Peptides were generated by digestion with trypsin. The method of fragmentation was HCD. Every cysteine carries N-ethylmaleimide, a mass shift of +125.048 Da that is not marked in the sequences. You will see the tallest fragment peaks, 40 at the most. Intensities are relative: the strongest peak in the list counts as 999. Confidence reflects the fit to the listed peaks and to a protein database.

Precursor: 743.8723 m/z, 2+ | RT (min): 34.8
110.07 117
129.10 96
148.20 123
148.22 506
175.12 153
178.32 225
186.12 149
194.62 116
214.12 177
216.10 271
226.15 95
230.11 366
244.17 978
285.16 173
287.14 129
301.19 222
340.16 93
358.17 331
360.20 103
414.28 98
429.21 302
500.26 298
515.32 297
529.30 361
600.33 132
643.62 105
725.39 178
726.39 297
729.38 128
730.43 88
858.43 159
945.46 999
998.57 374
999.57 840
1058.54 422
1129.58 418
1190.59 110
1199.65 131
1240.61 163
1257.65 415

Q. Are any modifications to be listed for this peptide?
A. No.

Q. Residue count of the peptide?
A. Peptide length = 14 residues.

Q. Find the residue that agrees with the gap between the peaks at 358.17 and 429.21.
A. Gap: 71.04 | Match: alanine (A) | Residue mass: 71.04

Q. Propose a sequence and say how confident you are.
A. TQQAISEEAPDVAK (very high)

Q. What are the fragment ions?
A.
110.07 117 n/a
129.10 96 y1-H2O
148.20 123 n/a
148.22 506 n/a
175.12 153 n/a
178.32 225 n/a
186.12 149 n/a
194.62 116 n/a
214.12 177 n/a
216.10 271 n/a
226.15 95 n/a
230.11 366 b2
244.17 978 n/a
285.16 173 n/a
287.14 129 n/a
301.19 222 n/a
340.16 93 b3-H2O
358.17 331 b3
360.20 103 n/a
414.28 98 n/a
429.21 302 b4
500.26 298 n/a
515.32 297 n/a
529.30 361 y5
600.33 132 y6
643.62 105 n/a
725.39 178 n/a
726.39 297 n/a
729.38 128 y7
730.43 88 n/a
858.43 159 y8
945.46 999 y9
998.57 374 n/a
999.57 840 n/a
1058.54 422 y10
1129.58 418 y11
1190.59 110 n/a
1199.65 131 n/a
1240.61 163 y12-NH3
1257.65 415 y12